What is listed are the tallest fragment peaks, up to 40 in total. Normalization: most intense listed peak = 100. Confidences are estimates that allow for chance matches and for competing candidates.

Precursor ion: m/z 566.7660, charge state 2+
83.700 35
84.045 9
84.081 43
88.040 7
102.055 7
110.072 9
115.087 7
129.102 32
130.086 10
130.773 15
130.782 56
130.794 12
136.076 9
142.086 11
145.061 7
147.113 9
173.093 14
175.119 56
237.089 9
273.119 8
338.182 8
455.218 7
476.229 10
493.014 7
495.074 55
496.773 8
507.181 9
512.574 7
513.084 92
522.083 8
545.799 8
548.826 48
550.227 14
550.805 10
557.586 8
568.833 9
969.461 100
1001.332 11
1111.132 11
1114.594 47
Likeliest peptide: unassigned

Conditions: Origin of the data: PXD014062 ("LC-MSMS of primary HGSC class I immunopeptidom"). The sample under study is from Homo sapiens. Sample conditions: material: ovarian tumor tissue; clinical group: high-grade serous ovarian carcinoma; extract: MHC class I immunoprecipitated peptides (W6/32). Digestion enzyme: none used. Note that the instrument was Q Exactive HF.